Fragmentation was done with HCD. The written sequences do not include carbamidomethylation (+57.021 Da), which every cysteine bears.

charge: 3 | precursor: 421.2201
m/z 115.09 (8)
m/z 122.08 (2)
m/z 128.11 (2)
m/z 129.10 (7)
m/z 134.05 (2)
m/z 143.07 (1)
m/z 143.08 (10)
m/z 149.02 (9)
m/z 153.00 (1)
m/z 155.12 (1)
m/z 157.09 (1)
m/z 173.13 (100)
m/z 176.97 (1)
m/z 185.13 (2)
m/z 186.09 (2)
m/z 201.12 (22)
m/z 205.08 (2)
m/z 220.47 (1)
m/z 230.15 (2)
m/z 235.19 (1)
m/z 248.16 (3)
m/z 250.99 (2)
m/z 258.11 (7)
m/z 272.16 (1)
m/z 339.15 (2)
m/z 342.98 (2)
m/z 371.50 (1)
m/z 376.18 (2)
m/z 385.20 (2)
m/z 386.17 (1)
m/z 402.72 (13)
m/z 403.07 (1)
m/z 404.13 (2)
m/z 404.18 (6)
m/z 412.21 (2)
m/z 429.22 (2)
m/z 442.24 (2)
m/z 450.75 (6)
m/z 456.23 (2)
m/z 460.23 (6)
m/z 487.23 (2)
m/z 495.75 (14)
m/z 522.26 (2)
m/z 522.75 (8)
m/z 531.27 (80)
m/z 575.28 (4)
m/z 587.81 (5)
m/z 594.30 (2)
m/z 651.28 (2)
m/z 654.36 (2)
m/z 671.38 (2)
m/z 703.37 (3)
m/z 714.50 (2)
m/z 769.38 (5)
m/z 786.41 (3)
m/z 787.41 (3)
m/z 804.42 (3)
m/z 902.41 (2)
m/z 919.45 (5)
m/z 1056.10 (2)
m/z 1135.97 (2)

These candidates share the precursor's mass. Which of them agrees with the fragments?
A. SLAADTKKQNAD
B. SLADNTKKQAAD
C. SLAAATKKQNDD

Choice A (SLAADTKKQNAD).

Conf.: near certain
Peaks accounted for: y1 at 134.05; y2 at 205.08; y5 at 575.28; y6 at 703.37; y7 at 804.42; y7++ at 402.72; y8 at 919.45; y8++ at 460.23; y9++ at 495.75; y10++ at 531.27; y11++ at 587.81; b2 at 201.12; b3 at 272.16; y7-H2O at 786.41; y9-NH3++ at 487.23; y10-H2O++ at 522.26; y10-NH3++ at 522.75; a2 at 173.13; int(AA-CO) at 115.09; int(AA) at 143.08; int(LA) at 185.13; int(NA) at 186.09; int(TK) at 230.15; int(AAD) at 258.11; y7-H2O M+1 at 787.41